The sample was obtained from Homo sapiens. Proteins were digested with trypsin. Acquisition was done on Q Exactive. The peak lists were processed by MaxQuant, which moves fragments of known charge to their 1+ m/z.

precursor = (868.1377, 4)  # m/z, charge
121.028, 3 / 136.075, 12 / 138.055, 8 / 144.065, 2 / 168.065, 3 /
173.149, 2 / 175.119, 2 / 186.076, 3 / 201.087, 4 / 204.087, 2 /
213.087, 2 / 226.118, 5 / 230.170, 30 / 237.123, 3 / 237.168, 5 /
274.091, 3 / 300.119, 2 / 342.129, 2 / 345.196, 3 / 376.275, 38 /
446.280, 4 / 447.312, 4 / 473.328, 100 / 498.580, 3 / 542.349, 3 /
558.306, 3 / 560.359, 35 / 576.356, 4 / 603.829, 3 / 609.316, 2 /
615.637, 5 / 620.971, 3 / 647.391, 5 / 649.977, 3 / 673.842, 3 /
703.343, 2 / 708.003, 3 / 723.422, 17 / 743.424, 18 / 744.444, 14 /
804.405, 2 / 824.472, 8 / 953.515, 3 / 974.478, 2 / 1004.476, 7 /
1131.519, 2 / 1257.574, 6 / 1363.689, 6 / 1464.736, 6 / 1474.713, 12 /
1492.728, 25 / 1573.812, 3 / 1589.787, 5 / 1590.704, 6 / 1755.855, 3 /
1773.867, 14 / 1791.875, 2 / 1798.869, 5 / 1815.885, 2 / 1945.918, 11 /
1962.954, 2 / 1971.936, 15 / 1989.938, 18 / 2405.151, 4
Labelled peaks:
mz,ion
473.33,y_2
376.28,y_1
560.36,y_3
230.17,cleaved tag
1492.73,b_10-H3PO4
743.42,b_4
723.42,y_4
136.08,imm(Y)
824.47,y_5
1590.70,b_10
1363.69,b_9-H3PO4
237.17,y_2 2+
1589.79,b_11-H3PO4
201.09,AE internal
953.52,y_6
542.35,y_3-H2O
1791.88,b_13-H3PO4
Peptide call: (+229.16)-IERDS(+79.97)REHEEPTTS(+79.97)EMAEETYSPK(+229.16) 0.60; alternatively (+229.16)-IERDS(+79.97)REHEEPT(+79.97)TSEMAEETYSPK(+229.16) 0.15; alternatively (+229.16)-IERDS(+79.97)REHEEPTT(+79.97)SEMAEETYSPK(+229.16) 0.15
Localization is not certain.
Protein match: Insulin-like growth factor-binding protein 5 (IGFBP5, P24593); Location: 112-135; Neutral mass: 3468.522 Da